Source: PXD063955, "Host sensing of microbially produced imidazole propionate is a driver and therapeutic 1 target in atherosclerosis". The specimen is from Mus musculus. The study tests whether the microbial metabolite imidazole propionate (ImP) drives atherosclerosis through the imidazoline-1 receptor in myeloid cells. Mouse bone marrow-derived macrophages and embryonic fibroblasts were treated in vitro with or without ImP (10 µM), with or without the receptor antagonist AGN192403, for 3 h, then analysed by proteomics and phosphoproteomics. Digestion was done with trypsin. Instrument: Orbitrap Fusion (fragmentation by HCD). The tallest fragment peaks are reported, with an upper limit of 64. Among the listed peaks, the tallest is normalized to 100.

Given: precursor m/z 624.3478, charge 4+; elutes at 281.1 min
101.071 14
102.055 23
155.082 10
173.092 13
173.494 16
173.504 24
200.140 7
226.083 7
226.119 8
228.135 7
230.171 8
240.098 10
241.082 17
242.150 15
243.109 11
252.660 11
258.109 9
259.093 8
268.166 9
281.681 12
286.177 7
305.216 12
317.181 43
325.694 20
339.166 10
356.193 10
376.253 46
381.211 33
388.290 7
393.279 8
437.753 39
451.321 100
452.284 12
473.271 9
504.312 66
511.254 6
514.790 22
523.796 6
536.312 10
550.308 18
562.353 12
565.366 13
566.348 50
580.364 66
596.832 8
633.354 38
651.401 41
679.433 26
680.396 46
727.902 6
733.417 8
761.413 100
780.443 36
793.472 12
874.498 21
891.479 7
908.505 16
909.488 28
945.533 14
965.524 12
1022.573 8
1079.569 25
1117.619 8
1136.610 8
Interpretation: [+304.2071]-AQEQLATALQNLEEAEK[+304.2071]
Certainty: secure
Modified residues: a TMTpro tag on the N-terminus and a TMTpro tag on K17
Monoisotopic mass: 2493.3572 Da
Mass error: +2.0 ppm
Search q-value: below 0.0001
Taxon: Mus musculus
Measured neutral mass: 2493.362 Da
Residues the ladder does not order: T7-A8, L9-Q10
Ions assigned: 451.32 (y_1) | 580.36 (y_2) | 651.40 (y_3) | 780.44 (y_4) | 909.49 (y_5) | 1022.57 (y_6) | 1136.61 (y_7) | 376.25 (b_1) | 504.31 (b_2) | 633.35 (b_3) | 761.41 (b_4) | 874.50 (b_5) | 945.53 (b_6) | 1117.62 (b_8) | 562.35 (y_2-H2O) | 281.68 (y_2-H2O++) | 891.48 (y_5-H2O) | 733.42 (a_4) | 155.08 (internal AT-H2O) | 173.09 (internal AT) | 200.14 (internal NL-CO) | 228.14 (internal NL) | 240.10 (internal QE-H2O) | 241.08 (internal EE-H2O) | 242.15 (internal QL) | 243.11 (internal QN) | 258.11 (internal QE) | 259.09 (internal EE) | 268.17 (internal LAT-H2O) | 286.18 (internal LAT) | 356.19 (internal LQN) | 101.07 (immonium Q) | 102.06 (immonium E) | 305.22 (tag ion)